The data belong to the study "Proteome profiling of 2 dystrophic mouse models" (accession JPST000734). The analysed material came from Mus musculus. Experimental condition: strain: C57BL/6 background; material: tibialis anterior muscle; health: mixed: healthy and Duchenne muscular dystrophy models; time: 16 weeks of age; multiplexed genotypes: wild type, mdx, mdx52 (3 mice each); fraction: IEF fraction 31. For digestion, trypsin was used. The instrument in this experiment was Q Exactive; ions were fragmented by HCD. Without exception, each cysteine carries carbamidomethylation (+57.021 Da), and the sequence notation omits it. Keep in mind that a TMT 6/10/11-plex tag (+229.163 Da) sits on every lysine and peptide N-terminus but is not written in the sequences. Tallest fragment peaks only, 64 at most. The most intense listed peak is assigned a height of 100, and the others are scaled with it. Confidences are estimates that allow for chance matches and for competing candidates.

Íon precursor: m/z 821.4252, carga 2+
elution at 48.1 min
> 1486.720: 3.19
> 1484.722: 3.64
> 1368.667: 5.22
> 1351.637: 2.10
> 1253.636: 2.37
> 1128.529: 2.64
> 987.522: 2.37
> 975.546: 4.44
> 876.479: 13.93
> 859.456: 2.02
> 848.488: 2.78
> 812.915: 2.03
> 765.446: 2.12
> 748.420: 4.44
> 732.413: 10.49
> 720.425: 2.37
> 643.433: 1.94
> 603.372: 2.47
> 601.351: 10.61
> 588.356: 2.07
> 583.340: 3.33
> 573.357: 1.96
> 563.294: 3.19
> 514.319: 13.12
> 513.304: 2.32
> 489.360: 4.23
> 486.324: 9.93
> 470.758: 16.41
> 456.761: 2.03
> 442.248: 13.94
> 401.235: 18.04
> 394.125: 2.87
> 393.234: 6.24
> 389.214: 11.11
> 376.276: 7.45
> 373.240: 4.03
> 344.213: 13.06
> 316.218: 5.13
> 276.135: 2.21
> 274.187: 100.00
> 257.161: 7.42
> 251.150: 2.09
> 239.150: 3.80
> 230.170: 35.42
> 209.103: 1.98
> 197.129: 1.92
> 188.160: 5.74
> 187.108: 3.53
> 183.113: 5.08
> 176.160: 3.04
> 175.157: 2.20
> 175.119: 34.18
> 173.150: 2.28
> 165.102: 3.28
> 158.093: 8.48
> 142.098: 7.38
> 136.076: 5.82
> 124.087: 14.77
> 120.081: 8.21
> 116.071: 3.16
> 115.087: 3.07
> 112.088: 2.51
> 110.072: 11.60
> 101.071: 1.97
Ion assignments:
Imm-Q: 101.071
Imm-R-NH3: 112.088
Imm-F: 120.081
Imm-Y: 136.076
y1-NH3: 158.093
y1: 175.119
tag ion: 230.170
y2-NH3: 257.161
y2: 274.187
FQ internal: 276.135
a1: 316.218
b1: 344.213
a2: 373.240
y3: 389.214
YDD internal: 394.125
b2: 401.235
a3: 486.324
b3: 514.319
a4: 573.357
b4-H2O: 583.340
b4: 601.351
a5: 720.425
b5: 748.420
precursor-NH3 2+: 812.915
a6: 848.488
b6-NH3: 859.456
b6: 876.479
b7: 975.546
y9: 1128.529
b9: 1253.636
b10-NH3: 1351.637
b10: 1368.667
Hits:
1. NGISFQVYDDVR (prob. 99%)
Modified residues: only the fixed ones
Calculated monoisotopic mass: 1640.8361 Da
Mass error: -0.2 ppm
Bond coverage: 10 of 11
Source protein: Hydroxyacid-oxoacid transhydrogenase, mitochondrial (Adhfe1, Q8R0N6)
Organism: Mus musculus
Neutral mass: 1640.836 Da
Order taken from the database: Y8-D9